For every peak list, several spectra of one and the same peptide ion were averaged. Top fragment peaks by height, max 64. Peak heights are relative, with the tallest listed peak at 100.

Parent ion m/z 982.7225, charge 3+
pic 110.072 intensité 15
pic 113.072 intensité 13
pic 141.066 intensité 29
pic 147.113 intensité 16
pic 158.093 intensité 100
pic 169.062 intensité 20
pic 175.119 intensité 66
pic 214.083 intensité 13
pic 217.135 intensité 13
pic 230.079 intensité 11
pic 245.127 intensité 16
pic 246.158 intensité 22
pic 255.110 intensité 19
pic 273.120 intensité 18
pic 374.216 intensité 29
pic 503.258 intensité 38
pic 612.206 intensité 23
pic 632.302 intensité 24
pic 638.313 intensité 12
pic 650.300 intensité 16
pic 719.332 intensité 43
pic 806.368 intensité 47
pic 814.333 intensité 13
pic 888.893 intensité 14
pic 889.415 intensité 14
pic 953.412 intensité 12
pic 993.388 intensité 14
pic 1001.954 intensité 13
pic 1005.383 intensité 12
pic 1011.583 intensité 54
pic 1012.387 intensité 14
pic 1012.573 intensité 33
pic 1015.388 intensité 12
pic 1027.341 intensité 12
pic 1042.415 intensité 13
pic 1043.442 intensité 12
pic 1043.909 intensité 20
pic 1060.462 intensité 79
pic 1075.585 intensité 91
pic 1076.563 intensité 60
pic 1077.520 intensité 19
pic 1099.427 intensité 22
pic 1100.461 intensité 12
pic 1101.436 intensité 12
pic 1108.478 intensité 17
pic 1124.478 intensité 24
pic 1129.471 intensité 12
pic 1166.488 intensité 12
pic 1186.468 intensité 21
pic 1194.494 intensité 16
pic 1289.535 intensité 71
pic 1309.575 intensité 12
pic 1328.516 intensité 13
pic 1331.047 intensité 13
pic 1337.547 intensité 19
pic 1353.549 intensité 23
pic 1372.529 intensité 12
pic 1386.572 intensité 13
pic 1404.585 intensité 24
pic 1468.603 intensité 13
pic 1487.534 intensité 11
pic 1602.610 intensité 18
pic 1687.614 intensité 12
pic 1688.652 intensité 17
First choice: NDGSEGM[+15.9949]LGAGTGMDANGGNGNM[+15.9949]SSEEQAR
Confidence: 65%
Competing matches: NDGSEGMLGAGTGM[+15.9949]DANGGNGNM[+15.9949]SSEEQAR [15%]; NDGSEGM[+15.9949]LGAGTGM[+15.9949]DANGGNGNMSSEEQAR [5%]
Localization is not certain.
Source protein: Peptidoglycan-associated lipoprotein (pal, P0A912)
Protein positions: 30-59
Organism: Escherichia coli
Peak assignments for the leading candidate: [(158.093, "y1-17"), (175.119, "y1"), (230.079, "b2"), (246.158, "y2"), (374.216, "y3"), (503.258, "y4"), (632.302, "y5"), (719.332, "y6"), (806.368, "y7"), (889.415, "y8-64"), (953.412, "y8"), (1005.383, "b11"), (1060.462, "y10-64"), (1124.478, "y10")]

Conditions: The sample analysed here came from Escherichia coli. Fragment ions were generated by HCD.